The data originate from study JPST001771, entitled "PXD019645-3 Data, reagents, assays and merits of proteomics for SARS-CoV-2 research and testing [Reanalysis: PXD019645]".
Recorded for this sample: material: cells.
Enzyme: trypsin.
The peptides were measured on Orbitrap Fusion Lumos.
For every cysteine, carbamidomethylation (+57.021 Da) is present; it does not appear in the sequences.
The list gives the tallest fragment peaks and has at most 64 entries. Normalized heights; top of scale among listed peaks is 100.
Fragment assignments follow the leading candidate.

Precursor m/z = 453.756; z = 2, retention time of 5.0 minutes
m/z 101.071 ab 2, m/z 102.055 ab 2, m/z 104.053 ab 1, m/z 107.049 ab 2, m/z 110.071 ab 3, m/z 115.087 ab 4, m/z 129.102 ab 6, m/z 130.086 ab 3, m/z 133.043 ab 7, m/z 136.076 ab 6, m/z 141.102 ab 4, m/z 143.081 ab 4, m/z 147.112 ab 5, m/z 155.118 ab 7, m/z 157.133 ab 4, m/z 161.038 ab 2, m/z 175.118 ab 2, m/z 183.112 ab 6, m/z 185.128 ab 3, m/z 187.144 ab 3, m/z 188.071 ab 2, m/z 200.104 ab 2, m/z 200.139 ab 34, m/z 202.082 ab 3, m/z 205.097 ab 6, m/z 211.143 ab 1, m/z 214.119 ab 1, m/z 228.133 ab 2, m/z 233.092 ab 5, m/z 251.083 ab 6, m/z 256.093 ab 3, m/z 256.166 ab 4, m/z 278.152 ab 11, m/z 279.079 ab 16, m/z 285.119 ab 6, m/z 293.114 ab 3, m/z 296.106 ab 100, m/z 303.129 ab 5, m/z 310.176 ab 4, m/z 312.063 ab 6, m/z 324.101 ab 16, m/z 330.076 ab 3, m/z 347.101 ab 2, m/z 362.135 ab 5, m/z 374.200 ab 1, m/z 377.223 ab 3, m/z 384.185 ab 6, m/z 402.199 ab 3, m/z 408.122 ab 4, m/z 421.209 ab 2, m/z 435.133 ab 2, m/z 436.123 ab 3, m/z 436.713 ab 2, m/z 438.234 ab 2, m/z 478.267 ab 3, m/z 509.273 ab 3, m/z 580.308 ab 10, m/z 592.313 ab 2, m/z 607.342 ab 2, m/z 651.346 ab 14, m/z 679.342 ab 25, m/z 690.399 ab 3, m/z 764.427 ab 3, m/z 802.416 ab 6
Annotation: 147.112 is y1; 310.176 is y2; 438.234 is y3; 509.273 is y4; 580.308 is y5; 651.346 is y6; 764.427 is y7; 143.081 is b2; 256.166 is b3; 129.102 is y1-18; 130.086 is y1-17; 421.209 is y3-17; 115.087 is a2; 101.071 is imm. Q; 136.076 is imm. Y
What it could be:
1. AALAAAQYK (0.99)
Elemental formula: C41H67N11O12
Intensity explained: 17%
Bonds covered: 7 of 8
Neutral mass: 905.497 Da